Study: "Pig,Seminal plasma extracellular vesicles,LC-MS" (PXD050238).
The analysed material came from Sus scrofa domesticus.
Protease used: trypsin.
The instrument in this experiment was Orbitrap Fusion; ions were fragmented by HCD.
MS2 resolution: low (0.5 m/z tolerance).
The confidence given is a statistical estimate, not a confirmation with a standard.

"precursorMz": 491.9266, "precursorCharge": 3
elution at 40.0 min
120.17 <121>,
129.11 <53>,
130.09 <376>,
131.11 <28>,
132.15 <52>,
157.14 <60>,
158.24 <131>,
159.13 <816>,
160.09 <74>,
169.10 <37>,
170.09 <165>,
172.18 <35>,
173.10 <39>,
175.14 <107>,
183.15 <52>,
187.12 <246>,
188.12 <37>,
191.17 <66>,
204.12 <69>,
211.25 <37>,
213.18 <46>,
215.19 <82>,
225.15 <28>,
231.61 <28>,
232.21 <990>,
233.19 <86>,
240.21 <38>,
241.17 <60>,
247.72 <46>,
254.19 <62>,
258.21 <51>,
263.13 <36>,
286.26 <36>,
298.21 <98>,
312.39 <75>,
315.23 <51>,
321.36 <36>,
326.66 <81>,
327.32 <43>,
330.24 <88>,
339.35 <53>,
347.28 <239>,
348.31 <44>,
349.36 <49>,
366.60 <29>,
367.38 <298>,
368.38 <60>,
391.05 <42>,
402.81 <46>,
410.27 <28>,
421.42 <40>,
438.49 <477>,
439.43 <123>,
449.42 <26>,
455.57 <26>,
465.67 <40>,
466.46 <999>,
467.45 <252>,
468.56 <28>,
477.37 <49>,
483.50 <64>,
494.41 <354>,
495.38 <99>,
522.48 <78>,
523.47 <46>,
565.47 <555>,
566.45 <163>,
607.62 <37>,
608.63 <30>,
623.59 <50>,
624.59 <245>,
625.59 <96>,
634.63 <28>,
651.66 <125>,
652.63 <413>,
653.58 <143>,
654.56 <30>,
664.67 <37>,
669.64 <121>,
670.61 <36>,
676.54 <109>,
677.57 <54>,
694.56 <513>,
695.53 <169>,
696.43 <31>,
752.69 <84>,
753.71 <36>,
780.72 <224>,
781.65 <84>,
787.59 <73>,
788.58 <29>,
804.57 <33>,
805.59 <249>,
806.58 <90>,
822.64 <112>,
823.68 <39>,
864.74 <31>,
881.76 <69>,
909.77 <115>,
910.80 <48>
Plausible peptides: {"RPIVWQEAFDGR": "99%"}
Mass error: +3.7 ppm; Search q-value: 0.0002; Species: Sus scrofa
Identified fragments: b4 at 466.46, y2 at 232.21, immonium W at 159.13, y5 at 565.47, y6 at 694.56, a4 at 438.49, b5 at 652.63, y4 at 494.41, b3 at 367.38, b4 13C at 467.45, a5 at 624.59, y3 at 347.28, b6 at 780.72, y6 13C at 695.53, y5 13C at 566.45, b5 13C at 653.58, y1-NH3 at 158.24, immonium F at 120.17, b7 at 909.77, y7 at 822.64, y1 at 175.14, y4 13C at 495.38, b6 13C at 781.65, b3 13C at 368.38, b3-H2O at 349.36, y4-NH3 at 477.37, b7 13C at 910.80, y7 13C at 823.68, b4-NH3 at 449.42